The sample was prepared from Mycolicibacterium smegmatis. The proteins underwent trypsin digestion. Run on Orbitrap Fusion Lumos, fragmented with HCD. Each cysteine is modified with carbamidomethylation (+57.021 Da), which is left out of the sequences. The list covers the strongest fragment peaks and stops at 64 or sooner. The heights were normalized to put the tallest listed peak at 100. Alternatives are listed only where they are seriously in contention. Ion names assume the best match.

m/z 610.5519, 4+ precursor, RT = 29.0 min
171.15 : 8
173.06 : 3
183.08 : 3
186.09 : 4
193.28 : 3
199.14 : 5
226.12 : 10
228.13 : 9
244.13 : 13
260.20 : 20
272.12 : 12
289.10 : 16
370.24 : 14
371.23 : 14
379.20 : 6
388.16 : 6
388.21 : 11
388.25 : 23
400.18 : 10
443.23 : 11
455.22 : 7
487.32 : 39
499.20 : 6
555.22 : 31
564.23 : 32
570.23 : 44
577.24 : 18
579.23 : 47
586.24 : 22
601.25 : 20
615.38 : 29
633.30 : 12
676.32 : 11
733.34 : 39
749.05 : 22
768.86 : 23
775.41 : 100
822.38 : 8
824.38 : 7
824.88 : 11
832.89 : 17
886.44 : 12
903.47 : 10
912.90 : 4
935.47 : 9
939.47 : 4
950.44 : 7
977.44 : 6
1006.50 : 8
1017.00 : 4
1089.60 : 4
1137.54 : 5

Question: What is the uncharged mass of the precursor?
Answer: M = (m/z − 1.00728) × 4 = 2438.178 Da.

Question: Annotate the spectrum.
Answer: 173.06 [b2] | 186.09 [internal-NA] | 228.13 [internal-VQ] | 244.13 [a3] | 260.20 [y2] | 272.12 [b3] | 289.10 [internal-QC] | 370.24 [y3-H2O] | 371.23 [y3-NH3] | 388.16 [internal-CQV] | 388.21 [y6^2+] | 388.25 [y3] | 400.18 [b4] | 487.32 [y4] | 615.38 [y5] | 676.32 [b13^2+] | 733.34 [b14^2+] | 768.86 [b15^2+] | 775.41 [y6] | 824.38 [b16-NH3^2+] | 824.88 [b16-NH3^2+ 13C] | 832.89 [b16^2+] | 886.44 [y7-NH3] | 903.47 [y7] | 912.90 [b17^2+]

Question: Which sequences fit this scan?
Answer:
- N(+0.98)GVQMAIDKHNAANAQCQVQLK - 98%

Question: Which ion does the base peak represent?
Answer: The m/z 775.41 peak is y6, meaning the last 6 residues (CQVQLK), charge 1+.

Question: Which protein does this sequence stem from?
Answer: Extracellular ligand-binding receptor (MSMEI_3164, I7G1I1), residues 97 to 118; the same sequence is also encoded elsewhere (other genes: 1).

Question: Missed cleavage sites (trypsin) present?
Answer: Cleavage was missed after K9, for a total of 1.

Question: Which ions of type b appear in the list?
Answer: b2, b3, b4, b13, b14, b15, b16 and b17.